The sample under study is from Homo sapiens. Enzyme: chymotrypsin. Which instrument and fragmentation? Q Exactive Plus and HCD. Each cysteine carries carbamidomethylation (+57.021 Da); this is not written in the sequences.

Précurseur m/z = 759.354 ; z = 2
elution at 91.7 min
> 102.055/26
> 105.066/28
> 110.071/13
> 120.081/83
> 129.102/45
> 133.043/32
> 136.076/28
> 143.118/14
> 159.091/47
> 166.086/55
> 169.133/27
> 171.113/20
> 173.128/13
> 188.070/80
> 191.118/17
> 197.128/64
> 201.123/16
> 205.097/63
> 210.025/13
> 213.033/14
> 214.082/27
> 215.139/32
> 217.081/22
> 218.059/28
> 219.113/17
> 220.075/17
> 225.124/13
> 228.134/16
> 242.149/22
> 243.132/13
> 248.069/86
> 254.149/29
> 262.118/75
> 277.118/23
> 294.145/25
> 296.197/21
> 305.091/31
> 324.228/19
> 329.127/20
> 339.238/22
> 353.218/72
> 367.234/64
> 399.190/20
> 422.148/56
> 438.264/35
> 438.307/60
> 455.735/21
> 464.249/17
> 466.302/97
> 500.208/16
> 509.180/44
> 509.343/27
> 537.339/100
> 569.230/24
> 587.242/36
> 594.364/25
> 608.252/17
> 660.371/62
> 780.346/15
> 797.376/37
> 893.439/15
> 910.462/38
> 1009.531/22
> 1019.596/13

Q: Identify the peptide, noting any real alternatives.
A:
- SPNSSNPIIVSCGW 99%

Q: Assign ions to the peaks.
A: 133.043 [immonium C(cam)] | 159.091 [immonium W] | 205.097 [y1] | 262.118 [y2] | 305.091 [internal SCG] | 324.228 [internal PII] | 422.148 [y3] | 500.208 [internal PNSSN] | 509.180 [y4] | 569.230 [b6-H2O] | 587.242 [b6] | 608.252 [y5] | 780.346 [b8-NH3] | 797.376 [b8] | 893.439 [b9-NH3] | 910.462 [b9] | 1009.531 [b10]